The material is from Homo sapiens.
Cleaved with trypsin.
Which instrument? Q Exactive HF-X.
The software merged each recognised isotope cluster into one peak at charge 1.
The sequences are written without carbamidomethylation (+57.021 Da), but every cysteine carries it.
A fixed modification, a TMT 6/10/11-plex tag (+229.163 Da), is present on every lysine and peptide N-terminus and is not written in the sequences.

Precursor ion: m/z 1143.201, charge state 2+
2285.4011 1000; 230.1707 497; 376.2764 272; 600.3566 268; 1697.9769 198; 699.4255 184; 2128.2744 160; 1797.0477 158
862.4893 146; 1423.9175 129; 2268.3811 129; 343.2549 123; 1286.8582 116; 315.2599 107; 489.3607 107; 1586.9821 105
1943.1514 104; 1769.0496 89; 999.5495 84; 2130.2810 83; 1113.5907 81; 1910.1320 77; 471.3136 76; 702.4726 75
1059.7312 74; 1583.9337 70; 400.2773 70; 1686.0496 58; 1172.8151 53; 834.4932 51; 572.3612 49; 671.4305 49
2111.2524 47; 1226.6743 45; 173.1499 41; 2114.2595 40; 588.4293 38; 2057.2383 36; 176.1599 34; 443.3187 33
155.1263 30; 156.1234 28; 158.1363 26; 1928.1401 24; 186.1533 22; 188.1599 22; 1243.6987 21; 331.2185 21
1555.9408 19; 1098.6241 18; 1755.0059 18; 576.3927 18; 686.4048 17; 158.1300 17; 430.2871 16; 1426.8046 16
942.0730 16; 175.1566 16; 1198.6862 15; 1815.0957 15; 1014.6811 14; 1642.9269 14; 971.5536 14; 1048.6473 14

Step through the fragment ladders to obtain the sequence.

Neutral precursor mass: 2284.387 Da, from m/z 1143.201 at charge 2+.

y series, C-terminal end first, starting from the mass of water plus a proton (19.018):
y1 376.2764: +357.2586 = K(+229.16)
y2 489.3607: +113.0843 = L/I
y3 588.4293: +99.0686 = V
y4 702.4726: +114.0433 = N
y5 1059.7312: +357.2586 = K(+229.16)
y6 1172.8151: +113.0839 = L/I
y7 1286.8582: +114.0431 = N
y8 1423.9175: +137.0593 = H
y9 1586.9821: +163.0646 = Y
y10 1686.0496: +99.0675 = V
y11 1815.0957: +129.0461 = E
y 1943.1514: +128.0557 = possibly Q, or A + G (order not shown)
Difference between MH+ and the last y ion: 342.24 = L/I with the terminal +229.16

The b ions, taken from the N-terminus, build up from a proton (1.007):
b1 343.2549: +342.2476 = L/I with the terminal +229.16
b2 400.2773: +57.0224 = G
b3 471.3136: +71.0363 = A
b4 600.3566: +129.0430 = E
b5 699.4255: +99.0689 = V
b6 862.4893: +163.0638 = Y
b7 999.5495: +137.0602 = H
b8 1113.5907: +114.0412 = N
b9 1226.6743: +113.0836 = L/I
b10 1583.9337: +357.2594 = K(+229.16)
b11 1697.9769: +114.0432 = N
b12 1797.0477: +99.0708 = V
b13 1910.1320: +113.0843 = L/I
Remainder from the last b ion to MH+ minus water: 357.25 = K(+229.16)

Calculated mass 2284.388 Da; matched peptide IGAEVYHNLKNVIK. The ladders do not distinguish L from I.

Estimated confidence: very strong
Peak assignments: intact tag (230.1707) | a1 (315.2599) | b1 (343.2549) | y1 (376.2764) | b2 (400.2773) | a3 (443.3187) | b3 (471.3136) | y2 (489.3607) | a4 (572.3612) | y3 (588.4293) | b4 (600.3566) | a5 (671.4305) | b5 (699.4255) | y4 (702.4726) | a6 (834.4932) | b6 (862.4893) | a7 (971.5536) | b7 (999.5495) | y5 (1059.7312) | b8 (1113.5907) | y6 (1172.8151) | a9 (1198.6862) | b9 (1226.6743) | y7 (1286.8582) | y8 (1423.9175) | a10 (1555.9408) | b10 (1583.9337) | y9 (1586.9821) | y10 (1686.0496) | b11 (1697.9769) | a12 (1769.0496) | b12 (1797.0477) | y11 (1815.0957) | b13 (1910.1320) | y13 (1943.1514) | precursor (2285.4011)